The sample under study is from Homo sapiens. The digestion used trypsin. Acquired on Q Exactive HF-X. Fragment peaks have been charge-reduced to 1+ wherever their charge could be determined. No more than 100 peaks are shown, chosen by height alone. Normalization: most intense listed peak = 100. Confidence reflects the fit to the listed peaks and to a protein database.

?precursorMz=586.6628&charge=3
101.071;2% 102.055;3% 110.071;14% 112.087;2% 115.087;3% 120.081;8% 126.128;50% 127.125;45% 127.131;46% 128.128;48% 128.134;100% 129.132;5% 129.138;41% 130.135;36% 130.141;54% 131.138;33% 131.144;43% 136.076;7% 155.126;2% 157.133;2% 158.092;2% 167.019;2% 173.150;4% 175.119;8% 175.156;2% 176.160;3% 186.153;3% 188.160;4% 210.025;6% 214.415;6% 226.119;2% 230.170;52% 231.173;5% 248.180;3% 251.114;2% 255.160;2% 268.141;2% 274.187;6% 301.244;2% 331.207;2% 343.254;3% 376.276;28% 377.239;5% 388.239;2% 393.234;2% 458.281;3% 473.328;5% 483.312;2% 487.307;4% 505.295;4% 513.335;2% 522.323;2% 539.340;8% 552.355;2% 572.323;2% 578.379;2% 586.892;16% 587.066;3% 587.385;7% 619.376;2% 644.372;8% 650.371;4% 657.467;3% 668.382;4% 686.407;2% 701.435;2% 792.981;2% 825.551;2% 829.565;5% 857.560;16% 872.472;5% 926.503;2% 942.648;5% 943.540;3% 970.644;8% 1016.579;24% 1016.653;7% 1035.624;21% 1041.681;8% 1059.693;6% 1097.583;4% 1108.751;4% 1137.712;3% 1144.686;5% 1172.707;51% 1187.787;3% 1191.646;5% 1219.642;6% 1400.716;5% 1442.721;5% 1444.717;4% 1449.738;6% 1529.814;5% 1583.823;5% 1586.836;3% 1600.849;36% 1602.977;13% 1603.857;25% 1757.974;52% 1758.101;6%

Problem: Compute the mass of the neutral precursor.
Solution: 1756.967 Da. Working: subtract the proton mass 1.00728 from the m/z, then multiply by 3.

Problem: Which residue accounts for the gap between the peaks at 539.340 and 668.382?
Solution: The spacing of 129.042 matches glutamate (E), whose residue mass is 129.043.

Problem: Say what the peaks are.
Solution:
tag reporter	128.134
tag reporter	130.141
intact tag	230.170
prec	1757.974
tag reporter	126.128
tag reporter	128.128
tag reporter	127.131
tag reporter	127.125
tag reporter	131.144
tag reporter	129.138
tag reporter	130.135
tag reporter	131.138
y1	376.276
b3-NH3	644.372
Imm-F	120.081
y2	539.340
Imm-Y	136.076
b8	1219.642
b1	377.239
tag reporter	129.132
a8	1191.646
intact tag 13C	231.173
y5	872.472
y3-H2O	650.371
y3	668.382
b2	505.295
y7	1097.583
Imm-E	102.055
Imm-R-NH3	112.087
b6-NH3	926.503
Imm-Q	101.071

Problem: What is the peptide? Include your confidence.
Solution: [TMT6plex]-FQRPQGFEYK[TMT6plex]
Probability correct: 99%

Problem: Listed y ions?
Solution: y1, y2, y3, y5 and y7.